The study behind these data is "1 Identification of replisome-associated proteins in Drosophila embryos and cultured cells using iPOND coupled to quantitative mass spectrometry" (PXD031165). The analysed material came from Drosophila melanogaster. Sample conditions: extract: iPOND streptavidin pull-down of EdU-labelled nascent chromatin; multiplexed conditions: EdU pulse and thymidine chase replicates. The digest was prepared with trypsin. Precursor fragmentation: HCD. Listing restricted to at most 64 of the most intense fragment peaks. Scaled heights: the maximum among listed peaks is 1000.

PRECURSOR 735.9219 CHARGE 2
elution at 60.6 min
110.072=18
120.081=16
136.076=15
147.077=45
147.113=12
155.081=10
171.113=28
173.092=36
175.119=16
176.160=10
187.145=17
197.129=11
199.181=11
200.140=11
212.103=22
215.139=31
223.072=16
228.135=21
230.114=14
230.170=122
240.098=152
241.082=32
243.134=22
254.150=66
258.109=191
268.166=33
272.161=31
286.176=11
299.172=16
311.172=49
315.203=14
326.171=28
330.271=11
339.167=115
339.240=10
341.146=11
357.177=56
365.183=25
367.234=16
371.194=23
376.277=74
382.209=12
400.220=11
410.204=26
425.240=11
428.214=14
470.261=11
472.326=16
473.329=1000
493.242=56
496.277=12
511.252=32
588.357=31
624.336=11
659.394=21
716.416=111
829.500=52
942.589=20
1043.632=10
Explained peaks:
* 376.277 = y1
* 473.329 = y2
* 588.357 = y3
* 659.394 = y4
* 716.416 = y5
* 829.500 = y6
* 942.589 = y7
* 1043.632 = y8
* 258.109 = b2
* 357.177 = b3
* 428.214 = b4
* 240.098 = b2-H2O
* 241.082 = b2-NH3
* 339.167 = b3-H2O
* 410.204 = b4-H2O
* 511.252 = b5-H2O
* 624.336 = b6-H2O
* 230.114 = a2
* 400.220 = a4
* 155.081 = int AT-H2O
* 171.113 = int VA
* 173.092 = int AT
* 187.145 = int TL-CO
* 197.129 = int TL-H2O
* 200.140 = int QV-CO
* 215.139 = int TL
* 228.135 = int QV
* 254.150 = int VAT-H2O
* 268.166 = int ATL-H2O
* 272.161 = int VAT
* 286.176 = int ATL
* 299.172 = int QVA
* 341.146 = int GADP
* 230.170 = tag ion
Putative peptide: EQVATLIGADPK[TMT6plex]
Probability correct: 0.99
Lower-ranked matches: -
Theoretical neutral mass: 1469.8292 Da
Mass error: -0.0 ppm
Explained intensity: 83%
Source protein: Cysteine desulfurase, mitochondrial (Nfs1, Q9VKD3)